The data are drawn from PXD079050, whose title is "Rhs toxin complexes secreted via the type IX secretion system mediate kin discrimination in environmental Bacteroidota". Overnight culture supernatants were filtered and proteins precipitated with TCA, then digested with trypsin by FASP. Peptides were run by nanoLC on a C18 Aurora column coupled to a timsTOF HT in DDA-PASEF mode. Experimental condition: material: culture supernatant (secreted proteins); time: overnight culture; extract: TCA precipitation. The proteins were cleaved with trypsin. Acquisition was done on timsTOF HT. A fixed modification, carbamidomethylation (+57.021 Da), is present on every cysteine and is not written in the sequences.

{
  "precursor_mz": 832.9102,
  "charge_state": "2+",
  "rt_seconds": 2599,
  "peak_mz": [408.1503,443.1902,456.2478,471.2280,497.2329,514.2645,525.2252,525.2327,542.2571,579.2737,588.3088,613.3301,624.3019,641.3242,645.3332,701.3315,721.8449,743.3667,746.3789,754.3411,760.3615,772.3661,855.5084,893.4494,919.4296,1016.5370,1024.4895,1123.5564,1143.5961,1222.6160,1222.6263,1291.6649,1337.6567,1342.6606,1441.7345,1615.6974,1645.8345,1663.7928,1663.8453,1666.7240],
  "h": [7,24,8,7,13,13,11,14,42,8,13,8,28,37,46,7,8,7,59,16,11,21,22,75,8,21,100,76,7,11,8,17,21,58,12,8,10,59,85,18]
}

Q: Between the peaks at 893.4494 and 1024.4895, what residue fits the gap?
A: A residue mass of 131.0405, that of methionine (M), matches the observed gap of 131.0401.

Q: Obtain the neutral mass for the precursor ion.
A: Subtract 1.00728 from the m/z and multiply the result by 2: 1663.806 Da.

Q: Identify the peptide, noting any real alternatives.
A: ANAADVVMFTGGDQLR
Chance of being right: 0.99

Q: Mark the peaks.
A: y9 1024.49, y10 1123.56, y8 893.45, y7 746.38, y6 645.33, b6 542.26, b7 641.32, b7-NH3 624.30, b5 443.19, y12 1337.66, b8 772.37, b6-NH3 525.23, y5 588.31, y4-NH3 514.26, a7 613.33, b9 919.43, y11 1222.63

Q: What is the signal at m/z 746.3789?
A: The m/z 746.3789 peak is y7, meaning the last 7 residues (TGGDQLR), charge 1+.

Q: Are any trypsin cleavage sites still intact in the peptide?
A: Count: 0.

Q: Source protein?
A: Cyanophycinase (D1631_11810, A0A3M7TK37), residues 104 to 119.